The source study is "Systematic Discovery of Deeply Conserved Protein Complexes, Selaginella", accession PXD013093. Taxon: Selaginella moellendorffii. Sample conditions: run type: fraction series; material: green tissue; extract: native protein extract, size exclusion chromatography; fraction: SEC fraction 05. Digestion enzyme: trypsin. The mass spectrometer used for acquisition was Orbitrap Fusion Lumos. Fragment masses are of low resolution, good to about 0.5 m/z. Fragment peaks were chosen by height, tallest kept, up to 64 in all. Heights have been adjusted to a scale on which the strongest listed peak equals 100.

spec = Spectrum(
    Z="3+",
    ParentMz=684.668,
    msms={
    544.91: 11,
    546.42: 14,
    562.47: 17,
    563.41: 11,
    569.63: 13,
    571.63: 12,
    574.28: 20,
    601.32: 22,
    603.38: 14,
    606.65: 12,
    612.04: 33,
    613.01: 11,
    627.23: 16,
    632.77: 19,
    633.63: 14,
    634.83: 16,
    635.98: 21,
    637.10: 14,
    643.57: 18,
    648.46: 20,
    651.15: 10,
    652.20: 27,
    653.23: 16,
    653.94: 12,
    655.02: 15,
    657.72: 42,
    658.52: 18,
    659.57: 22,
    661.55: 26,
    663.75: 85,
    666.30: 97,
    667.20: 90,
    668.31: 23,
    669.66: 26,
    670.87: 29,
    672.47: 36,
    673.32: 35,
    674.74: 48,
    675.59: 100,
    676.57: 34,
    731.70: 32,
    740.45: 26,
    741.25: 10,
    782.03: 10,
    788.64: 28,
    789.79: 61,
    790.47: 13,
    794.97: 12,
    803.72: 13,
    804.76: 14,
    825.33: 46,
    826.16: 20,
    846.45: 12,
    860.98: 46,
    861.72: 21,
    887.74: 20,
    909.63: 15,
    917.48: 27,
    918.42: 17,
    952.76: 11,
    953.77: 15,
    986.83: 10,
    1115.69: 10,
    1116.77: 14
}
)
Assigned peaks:
601.32,b6
603.38,y5
731.70,y6
782.03,b16^2
788.64,y7
887.74,y8
909.63,y18^2
986.83,y9
Top candidate: M[Oxidation]SGGDHIHGGTVVGKLEGER
Estimated probability: 90%
Formula: C84H138N28O30S
Calculated mass: 2050.9854 Da
Bonds covered: 8 of 19
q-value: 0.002
Residues whose order the peaks leave open: M1-S2, G3-H6, I7-T11, E17-R20